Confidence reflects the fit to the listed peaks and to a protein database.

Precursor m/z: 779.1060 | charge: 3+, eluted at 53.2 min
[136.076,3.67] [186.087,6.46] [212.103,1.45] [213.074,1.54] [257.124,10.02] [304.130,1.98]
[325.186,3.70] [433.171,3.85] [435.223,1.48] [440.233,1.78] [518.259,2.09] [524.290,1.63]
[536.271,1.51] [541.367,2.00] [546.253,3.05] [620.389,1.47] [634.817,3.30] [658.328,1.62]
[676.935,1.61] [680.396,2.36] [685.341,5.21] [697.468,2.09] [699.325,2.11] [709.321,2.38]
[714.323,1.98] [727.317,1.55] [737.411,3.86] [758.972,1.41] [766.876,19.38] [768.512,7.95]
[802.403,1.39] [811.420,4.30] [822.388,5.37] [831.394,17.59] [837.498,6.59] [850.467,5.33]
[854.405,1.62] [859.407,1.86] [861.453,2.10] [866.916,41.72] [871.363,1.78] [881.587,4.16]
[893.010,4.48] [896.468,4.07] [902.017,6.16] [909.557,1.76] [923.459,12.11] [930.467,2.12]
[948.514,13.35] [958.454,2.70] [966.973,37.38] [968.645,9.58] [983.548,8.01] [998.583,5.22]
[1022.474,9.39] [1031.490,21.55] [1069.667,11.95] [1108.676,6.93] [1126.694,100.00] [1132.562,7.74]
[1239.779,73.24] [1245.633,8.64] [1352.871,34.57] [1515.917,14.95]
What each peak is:
541.367  y5
697.468  y6
768.512  y7
881.587  y8
1069.667  y10
1126.694  y11
1239.779  y12
620.389  y12(2+)
1352.871  y13
676.935  y13(2+)
1515.917  y14
837.498  y16(2+)
902.017  y17(2+)
983.548  y18(2+)
186.087  b2
257.124  b3
1108.676  y11-H2O
893.010  y17-H2O(2+)
435.223  int(GTYL)
136.076  imm Y
Likeliest peptide: ANALYEGTYLLGTSIARPLIAK
Conf.: 0.99
Modified residues: none; Elemental formula: C107H175N27O31; Monoisotopic mass: 2334.2947 Da; Bond coverage: 14 of 21; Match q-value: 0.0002; From protein: argininosuccinate synthase (PPAR00522_LOCUS6991, A0A7S0YDN8); Residues whose order the peaks leave open: A1-N2, G7-T8, T13-S14, P18-K22

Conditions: Sample species: Polytomella sp. SAG 198.80. The study asks which metabolic pathways let the non-photosynthetic green alga Polytomella sp. assimilate butyrate, a volatile fatty acid found in dark fermentation effluents. Cells were grown on acetate or butyrate at 1 gC/L, sampled in exponential phase and compared by label-free quantitative proteomics, with three biological replicates per carbon source. Sample conditions: strain: SAG 198.80; material: cells; medium: HAP medium with acetate (1 gC/L); time: exponential growth phase. Cleavage enzyme: trypsin. Instrument = Q Exactive HF.